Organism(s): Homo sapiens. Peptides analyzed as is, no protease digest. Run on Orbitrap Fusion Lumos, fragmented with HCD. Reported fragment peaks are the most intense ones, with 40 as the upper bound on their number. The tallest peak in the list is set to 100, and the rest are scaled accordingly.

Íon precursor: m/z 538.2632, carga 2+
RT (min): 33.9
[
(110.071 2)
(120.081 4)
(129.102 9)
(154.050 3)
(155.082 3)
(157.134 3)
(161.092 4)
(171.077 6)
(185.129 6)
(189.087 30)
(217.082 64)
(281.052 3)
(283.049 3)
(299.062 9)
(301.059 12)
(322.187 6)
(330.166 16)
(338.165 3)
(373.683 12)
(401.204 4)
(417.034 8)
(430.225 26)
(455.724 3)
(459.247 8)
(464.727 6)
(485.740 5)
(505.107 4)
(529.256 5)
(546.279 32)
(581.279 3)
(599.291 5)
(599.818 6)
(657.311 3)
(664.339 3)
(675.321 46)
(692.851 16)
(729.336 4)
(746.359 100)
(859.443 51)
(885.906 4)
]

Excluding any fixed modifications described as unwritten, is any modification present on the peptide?
Nope.

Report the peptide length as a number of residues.
9 amino acid residues.

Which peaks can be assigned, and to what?
322.19 → y2
459.25 → y3
546.28 → y4
675.32 → y5
338.17 → y5^2
746.36 → y6
373.68 → y6^2
859.44 → y7
430.23 → y7^2
217.08 → b2
330.17 → b3
401.20 → b4
455.72 → b8^2
657.31 → y5-H2O
729.34 → y6-NH3
485.74 → y8-H2O^2
189.09 → a2
529.26 → p-H2O^2
157.13 → int. IA-CO
185.13 → int. IA
110.07 → H immonium
120.08 → F immonium

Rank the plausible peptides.
SEIAESHRF (confident)